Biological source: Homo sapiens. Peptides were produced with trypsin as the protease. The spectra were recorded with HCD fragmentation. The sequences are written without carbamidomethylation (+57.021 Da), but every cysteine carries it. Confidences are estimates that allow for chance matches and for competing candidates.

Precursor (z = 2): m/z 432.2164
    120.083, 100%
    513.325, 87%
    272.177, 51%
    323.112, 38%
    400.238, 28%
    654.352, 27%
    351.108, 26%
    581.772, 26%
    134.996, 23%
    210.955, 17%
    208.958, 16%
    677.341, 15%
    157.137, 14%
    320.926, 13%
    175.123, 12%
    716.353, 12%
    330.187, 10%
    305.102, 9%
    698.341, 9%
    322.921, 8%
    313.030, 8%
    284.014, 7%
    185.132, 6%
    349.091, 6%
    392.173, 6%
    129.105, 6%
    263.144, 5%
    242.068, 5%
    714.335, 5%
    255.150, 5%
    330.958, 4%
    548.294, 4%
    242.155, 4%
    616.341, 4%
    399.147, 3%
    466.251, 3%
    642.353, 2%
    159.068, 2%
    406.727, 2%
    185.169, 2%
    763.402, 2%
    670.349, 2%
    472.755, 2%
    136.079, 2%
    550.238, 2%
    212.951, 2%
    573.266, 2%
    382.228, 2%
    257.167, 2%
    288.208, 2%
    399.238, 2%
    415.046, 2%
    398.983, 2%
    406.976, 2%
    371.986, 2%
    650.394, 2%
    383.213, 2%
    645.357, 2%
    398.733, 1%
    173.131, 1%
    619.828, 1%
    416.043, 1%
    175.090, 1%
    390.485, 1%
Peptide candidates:
1) [Carbamyl]-FCLQPR (0.75)
Explained peaks:
120.083 → Imm-F
255.150 → y2-NH3
272.177 → y2
323.112 → a2
351.108 → b2
400.238 → y3